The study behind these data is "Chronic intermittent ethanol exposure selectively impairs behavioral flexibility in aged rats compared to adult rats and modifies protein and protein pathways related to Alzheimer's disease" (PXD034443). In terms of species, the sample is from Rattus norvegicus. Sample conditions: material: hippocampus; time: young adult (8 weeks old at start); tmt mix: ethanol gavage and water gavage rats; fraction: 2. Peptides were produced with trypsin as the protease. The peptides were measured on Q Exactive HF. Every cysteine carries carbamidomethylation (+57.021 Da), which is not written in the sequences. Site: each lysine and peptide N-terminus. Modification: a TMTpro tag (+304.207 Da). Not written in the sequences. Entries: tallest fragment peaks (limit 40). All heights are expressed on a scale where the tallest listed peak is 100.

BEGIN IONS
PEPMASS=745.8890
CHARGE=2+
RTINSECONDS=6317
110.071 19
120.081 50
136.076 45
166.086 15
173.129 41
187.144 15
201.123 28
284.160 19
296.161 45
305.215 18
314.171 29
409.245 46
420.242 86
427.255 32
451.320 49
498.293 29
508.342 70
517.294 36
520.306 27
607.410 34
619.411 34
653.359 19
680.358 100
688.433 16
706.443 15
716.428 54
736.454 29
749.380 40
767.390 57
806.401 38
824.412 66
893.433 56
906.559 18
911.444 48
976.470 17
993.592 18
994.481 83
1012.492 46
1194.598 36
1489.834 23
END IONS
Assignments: 166.086 -> y1, 420.242 -> b1, 517.294 -> b2, 680.358 -> b3, 767.390 -> b4, 824.412 -> b5, 911.444 -> b6, 1012.492 -> b7, 749.380 -> b4-H2O, 806.401 -> b5-H2O, 893.433 -> b6-H2O, 994.481 -> b7-H2O, 1194.598 -> b9-H2O, 173.129 -> internal IS-CO, 201.123 -> internal IS, 120.081 -> immonium F, 136.076 -> immonium Y, 305.215 -> tag ion
What it could be: {"DPYSGSTISLF": "99%"}
Calculated monoisotopic mass: 1489.7625 Da
Share of listed intensity explained: 58%
Stretches of unproven order: I8-L10